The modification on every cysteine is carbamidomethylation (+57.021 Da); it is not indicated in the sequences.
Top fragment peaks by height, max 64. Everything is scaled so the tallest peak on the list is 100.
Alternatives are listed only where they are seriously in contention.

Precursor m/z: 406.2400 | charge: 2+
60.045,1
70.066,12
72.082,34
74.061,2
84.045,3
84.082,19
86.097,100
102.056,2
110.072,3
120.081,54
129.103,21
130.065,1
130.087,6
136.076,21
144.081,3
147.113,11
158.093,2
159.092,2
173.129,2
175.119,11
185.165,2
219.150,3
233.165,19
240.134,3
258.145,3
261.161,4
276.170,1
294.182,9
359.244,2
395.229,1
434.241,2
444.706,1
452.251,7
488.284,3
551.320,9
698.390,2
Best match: LFVGTFK (prob. 0.99)
Modifications: none
Calculated monoisotopic mass: 810.4640 Da
Precursor mass error: +1.8 ppm
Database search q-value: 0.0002
Precursor neutral mass: 810.465 Da
Order not fixed by the main ion series: none
Fragment annotation:
60.045,1 [n/a]
70.066,12 [n/a]
72.082,34 [immonium V]
74.061,2 [immonium T]
84.045,3 [n/a]
84.082,19 [immonium K-NH3]
86.097,100 [immonium L/I]
102.056,2 [n/a]
110.072,3 [n/a]
120.081,54 [immonium F]
129.103,21 [y1-H2O]
130.065,1 [n/a]
130.087,6 [y1-NH3]
136.076,21 [n/a]
144.081,3 [n/a]
147.113,11 [y1]
158.093,2 [n/a]
159.092,2 [n/a]
173.129,2 [n/a]
175.119,11 [n/a]
185.165,2 [n/a]
219.150,3 [n/a]
233.165,19 [a2]
240.134,3 [int(VGT-H2O)]
258.145,3 [int(VGT)]
261.161,4 [b2]
276.170,1 [y2-H2O]
294.182,9 [y2]
359.244,2 [n/a]
395.229,1 [y3]
434.241,2 [y4-H2O]
444.706,1 [n/a]
452.251,7 [y4]
488.284,3 [n/a]
551.320,9 [y5]
698.390,2 [y6]

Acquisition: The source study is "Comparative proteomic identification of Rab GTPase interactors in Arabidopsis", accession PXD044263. The sample was prepared from Arabidopsis thaliana. Experimental condition: strain: Col-0; material: roots; treatment: naphthyl acetic acid; dose: 5 µM; time: 3 days after treatment (17 days growth); medium: 0.3x Murashige and Skoog, 1% sucrose, liquid; extract: anti-GFP co-immunoprecipitation of crosslinked microsomes. The protease used was trypsin. The measurements were made on Q Exactive.